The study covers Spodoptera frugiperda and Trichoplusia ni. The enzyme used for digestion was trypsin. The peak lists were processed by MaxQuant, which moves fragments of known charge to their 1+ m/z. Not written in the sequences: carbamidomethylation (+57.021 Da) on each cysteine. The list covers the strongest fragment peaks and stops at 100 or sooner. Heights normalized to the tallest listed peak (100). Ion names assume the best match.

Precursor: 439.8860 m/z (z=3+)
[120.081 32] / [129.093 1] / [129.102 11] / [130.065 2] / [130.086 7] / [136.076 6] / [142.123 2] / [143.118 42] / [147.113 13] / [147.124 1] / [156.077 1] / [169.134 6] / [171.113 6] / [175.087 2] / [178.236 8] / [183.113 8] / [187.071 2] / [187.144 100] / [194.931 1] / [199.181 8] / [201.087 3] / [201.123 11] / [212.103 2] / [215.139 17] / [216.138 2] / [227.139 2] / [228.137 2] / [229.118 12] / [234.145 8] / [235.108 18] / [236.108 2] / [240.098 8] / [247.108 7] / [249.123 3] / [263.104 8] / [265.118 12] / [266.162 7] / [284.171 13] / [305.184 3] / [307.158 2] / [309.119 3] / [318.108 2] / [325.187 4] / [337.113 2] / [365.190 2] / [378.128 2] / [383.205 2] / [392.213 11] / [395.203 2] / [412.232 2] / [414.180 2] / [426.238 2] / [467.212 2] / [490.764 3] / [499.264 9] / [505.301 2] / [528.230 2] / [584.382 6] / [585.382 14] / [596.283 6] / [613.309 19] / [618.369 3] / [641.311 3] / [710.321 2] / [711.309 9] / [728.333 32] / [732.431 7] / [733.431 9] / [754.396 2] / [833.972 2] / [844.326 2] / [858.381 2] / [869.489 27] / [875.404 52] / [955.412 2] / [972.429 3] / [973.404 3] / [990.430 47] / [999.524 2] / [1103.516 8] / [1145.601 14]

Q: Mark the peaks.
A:
120.081: immonium F
129.102: y1-H2O
130.086: y1-NH3
147.113: y1
187.144: a2
201.123: internal LD-CO
215.139: b2
229.118: internal LD
235.108: internal DF-CO
263.104: internal DF
266.162: y2-H2O
284.171: y2
307.158: y5^2
378.128: internal DFD
395.203: y3-NH3
412.232: y3
499.264: y4
596.283: y5-NH3
613.309: y5
710.321: y6-H2O
711.309: y6-NH3
728.333: y6
858.381: y7-NH3
875.404: y7
972.429: y8-H2O
973.404: y8-NH3
990.430: y8
1103.516: y9

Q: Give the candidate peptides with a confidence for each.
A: TLLDFDNSQHK (confidence 99%)

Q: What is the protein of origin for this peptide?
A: Activating signal cointegrator 1 (LOC118266361, A0A9R0EWS9, Spodoptera frugiperda), residues 42 to 52 (other genes whose proteins hold it: 3).